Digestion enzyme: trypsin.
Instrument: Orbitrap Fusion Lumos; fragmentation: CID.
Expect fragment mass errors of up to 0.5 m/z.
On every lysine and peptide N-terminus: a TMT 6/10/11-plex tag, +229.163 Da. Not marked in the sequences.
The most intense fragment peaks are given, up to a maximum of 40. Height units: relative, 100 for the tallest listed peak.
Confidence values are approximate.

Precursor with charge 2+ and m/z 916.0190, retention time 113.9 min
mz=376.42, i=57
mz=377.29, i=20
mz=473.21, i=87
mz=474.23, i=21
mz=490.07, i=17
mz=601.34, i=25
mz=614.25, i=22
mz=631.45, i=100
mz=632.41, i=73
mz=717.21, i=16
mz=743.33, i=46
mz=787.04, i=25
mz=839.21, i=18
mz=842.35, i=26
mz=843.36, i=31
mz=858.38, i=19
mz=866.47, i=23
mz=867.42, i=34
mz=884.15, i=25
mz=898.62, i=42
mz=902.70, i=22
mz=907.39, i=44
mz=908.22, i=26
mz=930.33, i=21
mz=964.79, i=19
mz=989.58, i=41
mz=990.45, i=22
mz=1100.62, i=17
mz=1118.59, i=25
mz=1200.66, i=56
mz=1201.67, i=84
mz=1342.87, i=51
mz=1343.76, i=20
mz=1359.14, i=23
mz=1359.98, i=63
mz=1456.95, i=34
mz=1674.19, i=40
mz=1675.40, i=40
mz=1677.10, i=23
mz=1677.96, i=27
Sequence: AGDQIQSGVDAAIK
P(correct): 99%
Modifications: only the fixed ones
Error: -1.0 ppm
Backbone bonds with an ion: 6 of 13
Peak labels: 376.42 [y1]; 377.29 [y1 isotope]; 473.21 [b3]; 474.23 [b3 isotope]; 601.34 [b4]; 631.45 [y4]; 842.35 [b6]; 902.70 [y7]; 907.39 [prec-H2O²⁺]; 989.58 [y8]; 990.45 [y8 isotope]; 1100.62 [y9-NH3]; 1200.66 [b10]